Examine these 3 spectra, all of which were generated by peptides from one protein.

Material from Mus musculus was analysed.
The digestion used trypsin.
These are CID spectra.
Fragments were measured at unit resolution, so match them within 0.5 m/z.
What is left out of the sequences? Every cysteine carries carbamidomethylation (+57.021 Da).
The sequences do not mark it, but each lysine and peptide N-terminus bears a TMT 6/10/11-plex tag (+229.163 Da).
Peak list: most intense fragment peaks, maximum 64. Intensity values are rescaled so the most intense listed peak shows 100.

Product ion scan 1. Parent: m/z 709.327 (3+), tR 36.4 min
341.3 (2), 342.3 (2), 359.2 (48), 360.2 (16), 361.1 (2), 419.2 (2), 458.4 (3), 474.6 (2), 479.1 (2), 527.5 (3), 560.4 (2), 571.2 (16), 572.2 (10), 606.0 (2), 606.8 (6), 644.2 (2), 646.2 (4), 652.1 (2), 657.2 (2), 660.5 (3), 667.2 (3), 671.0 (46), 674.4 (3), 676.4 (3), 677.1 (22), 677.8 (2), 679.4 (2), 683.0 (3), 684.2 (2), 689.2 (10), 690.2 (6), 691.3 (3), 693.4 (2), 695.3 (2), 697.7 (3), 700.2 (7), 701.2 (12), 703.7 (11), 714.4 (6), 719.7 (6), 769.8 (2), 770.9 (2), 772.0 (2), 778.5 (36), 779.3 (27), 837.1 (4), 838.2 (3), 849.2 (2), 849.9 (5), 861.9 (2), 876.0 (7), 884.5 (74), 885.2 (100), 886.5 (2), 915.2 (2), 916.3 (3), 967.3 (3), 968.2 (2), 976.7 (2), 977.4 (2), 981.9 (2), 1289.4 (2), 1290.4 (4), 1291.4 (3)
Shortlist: {"AVCEPESSAEHEPDPSR": "99%"}
Annotation: 359.2 -> y3 | 571.2 -> y5 | 700.2 -> y6 | 419.2 -> y7++ | 671.0 -> y12++ | 689.2 -> b4 | 915.2 -> b6 | 1289.4 -> b10 | 778.5 -> b12++ | 884.5 -> b14++ | 360.2 -> y3 13C | 690.2 -> b4 13C

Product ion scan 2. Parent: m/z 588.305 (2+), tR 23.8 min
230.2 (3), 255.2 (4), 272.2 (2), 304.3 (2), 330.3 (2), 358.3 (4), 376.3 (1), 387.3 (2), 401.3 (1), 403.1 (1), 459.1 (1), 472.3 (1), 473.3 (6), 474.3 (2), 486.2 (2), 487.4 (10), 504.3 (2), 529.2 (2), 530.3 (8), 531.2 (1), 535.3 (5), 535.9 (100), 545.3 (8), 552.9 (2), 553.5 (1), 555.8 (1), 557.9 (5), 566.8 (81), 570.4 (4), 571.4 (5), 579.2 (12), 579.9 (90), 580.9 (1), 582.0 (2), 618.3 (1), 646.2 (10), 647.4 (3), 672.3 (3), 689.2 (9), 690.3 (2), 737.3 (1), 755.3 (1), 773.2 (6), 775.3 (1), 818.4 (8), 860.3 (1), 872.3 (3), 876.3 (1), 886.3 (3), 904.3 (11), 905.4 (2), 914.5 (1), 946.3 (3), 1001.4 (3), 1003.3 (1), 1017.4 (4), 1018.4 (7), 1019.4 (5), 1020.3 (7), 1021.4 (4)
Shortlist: {"QEANTMPR": "99%"}
Annotation: 689.2 -> y6 | 818.4 -> y7 | 358.3 -> b1 | 487.4 -> b2 | 773.2 -> b5 | 904.3 -> b6 | 1001.4 -> b7 | 886.3 -> b6-H2O | 530.3 -> a3 | 579.2 -> prec-H2O++ | 690.3 -> y6 13C | 905.4 -> b6 13C

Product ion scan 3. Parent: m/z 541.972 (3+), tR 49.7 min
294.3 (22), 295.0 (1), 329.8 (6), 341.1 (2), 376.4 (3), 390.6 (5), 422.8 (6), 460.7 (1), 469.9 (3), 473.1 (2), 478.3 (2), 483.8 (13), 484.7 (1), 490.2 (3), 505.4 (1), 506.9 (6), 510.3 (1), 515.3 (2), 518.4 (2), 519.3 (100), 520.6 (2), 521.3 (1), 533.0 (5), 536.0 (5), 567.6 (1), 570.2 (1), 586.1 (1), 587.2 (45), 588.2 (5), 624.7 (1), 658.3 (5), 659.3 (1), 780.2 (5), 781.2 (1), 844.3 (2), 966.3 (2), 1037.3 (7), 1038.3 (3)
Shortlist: {"HDAQVWAPNK": "99%"}
Annotation: 490.2 -> y2 | 587.2 -> y3 | 294.3 -> y3++ | 658.3 -> y4 | 844.3 -> y5 | 422.8 -> y5++ | 341.1 -> b4++ | 780.2 -> b5 | 390.6 -> b5++ | 483.8 -> b6++ | 1037.3 -> b7 | 519.3 -> b7++ | 588.2 -> y3 13C | 659.3 -> y4 13C | 781.2 -> b5 13C | 1038.3 -> b7 13C

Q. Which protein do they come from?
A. G-protein coupled receptor-associated sorting protein 1 (Gprasp1, Q5U4C1).

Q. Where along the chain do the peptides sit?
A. HDAQVWAPNK (88-97), QEANTMPR (229-236), AVCEPESSAEHEPDPSR (984-1000).

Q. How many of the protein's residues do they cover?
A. 35 of 1347 residues covered (3%).